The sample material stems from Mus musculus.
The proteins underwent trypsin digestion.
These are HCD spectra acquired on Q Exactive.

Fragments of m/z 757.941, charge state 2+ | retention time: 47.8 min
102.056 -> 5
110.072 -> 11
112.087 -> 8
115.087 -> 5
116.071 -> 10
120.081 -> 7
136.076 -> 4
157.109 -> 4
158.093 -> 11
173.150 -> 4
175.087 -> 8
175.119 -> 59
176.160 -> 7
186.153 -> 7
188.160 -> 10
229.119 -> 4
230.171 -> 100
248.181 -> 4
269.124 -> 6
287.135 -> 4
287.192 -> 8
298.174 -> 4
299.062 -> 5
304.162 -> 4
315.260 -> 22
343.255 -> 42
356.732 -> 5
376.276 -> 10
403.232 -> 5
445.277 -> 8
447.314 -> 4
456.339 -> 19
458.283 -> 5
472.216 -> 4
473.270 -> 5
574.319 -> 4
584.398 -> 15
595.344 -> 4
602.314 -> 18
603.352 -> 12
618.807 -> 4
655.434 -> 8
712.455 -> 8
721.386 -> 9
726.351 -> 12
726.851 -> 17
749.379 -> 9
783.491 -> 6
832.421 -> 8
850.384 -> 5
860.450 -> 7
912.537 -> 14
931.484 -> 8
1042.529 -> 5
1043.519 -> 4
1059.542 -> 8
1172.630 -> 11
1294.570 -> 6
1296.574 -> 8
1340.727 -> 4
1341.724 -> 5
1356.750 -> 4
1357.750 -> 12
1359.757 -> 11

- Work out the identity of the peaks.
  175.119 y1 | 304.162 y2 | 403.232 y3 | 603.352 y5 | 860.450 y8 | 931.484 y9 | 1059.542 y10 | 1172.630 y11 | 343.255 b1 | 456.339 b2 | 584.398 b3 | 655.434 b4 | 712.455 b5 | 783.491 b6 | 912.537 b7 | 157.109 y1-H2O | 158.093 y1-NH3 | 287.135 y2-NH3 | 315.260 a1 | 229.119 internal VE | 102.056 Imm-E | 112.087 Imm-R-NH3 | 230.171 whole tag

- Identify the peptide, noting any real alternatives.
  (+229.16)-LLQAGAELSVER
Probability: 0.99

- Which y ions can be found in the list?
  y1, y2, y3, y5, y8, y9, y10 and y11.

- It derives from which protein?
  Dymeclin (Dym, Q8CHY3), residues 591 to 602.

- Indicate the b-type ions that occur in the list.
  b1, b2, b3, b4, b5, b6 and b7.

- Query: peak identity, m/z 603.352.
  The ion at m/z 603.352 is y5, corresponding to the last 5 residues (LSVER), charge 1+.